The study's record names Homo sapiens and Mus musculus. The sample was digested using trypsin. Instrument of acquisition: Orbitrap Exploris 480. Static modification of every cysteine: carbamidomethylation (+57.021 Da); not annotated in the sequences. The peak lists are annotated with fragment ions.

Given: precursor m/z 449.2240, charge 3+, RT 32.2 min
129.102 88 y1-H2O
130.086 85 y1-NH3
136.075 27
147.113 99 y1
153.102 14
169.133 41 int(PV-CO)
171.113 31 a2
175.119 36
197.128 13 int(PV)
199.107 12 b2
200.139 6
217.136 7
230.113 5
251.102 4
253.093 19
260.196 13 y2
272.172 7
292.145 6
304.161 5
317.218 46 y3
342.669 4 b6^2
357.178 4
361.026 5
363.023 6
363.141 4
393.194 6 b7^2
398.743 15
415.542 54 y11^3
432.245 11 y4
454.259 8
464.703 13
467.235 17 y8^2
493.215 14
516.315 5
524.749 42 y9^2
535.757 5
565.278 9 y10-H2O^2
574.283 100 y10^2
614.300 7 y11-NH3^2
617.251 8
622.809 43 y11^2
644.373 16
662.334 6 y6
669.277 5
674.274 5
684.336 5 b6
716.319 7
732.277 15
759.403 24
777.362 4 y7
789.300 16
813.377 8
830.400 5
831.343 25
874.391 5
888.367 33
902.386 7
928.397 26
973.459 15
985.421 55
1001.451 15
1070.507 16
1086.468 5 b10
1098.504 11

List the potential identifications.
TPVDRDTEDGLK [99%]